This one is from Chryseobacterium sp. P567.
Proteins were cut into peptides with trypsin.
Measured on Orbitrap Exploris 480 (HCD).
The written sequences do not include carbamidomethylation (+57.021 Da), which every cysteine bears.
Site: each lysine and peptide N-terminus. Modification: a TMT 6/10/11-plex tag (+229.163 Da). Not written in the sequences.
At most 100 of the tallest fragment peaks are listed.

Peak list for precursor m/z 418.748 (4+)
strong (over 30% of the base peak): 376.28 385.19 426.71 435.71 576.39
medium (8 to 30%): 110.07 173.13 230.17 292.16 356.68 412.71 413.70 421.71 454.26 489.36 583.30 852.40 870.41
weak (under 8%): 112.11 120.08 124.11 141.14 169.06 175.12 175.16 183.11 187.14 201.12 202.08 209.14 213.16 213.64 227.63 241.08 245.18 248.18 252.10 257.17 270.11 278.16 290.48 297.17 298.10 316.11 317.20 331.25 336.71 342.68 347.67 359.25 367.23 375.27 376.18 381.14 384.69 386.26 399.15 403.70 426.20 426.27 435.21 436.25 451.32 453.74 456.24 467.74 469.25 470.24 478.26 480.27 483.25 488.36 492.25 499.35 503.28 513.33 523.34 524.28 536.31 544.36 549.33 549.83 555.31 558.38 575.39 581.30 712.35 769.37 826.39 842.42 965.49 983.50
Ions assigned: y1 +K (376.28) | y2 +L (489.36) | y2++ (245.18) | y3 +S (576.39) | b1 +S (317.20) | b2 +H (454.26) | b2++ (227.63) | b3 +E (583.30) | b3++ (292.16) | b4 +E (712.35) | b4++ (356.68) | b5 +G (769.37) | b5++ (385.19) | b6 +T (870.41) | b6++ (435.71) | b7 +L (983.50) | b7++ (492.25) | y1-NH3 (359.25) | y3-H2O (558.38) | b2-H2O (436.25) | b4-H2O++ (347.67) | b5-H2O++ (376.18) | b6-H2O (852.40) | b6-H2O++ (426.71) | b7-H2O (965.49) | b7-H2O++ (483.25) | a2 (426.27) | a3 (555.31) | a6 (842.42) | internal IS-CO (173.13) | internal IS-H2O (183.11) | internal IS (201.12) | internal EEG-H2O (298.10) | internal EEG (316.11) | Imm-H (110.07) | whole tag (230.17)
Leading candidate: SHEEGTLISLK
ID confidence: 99%
Bond coverage: 10 of 10
Neutral mass: 1670.963 Da
Residues the ladder does not order: none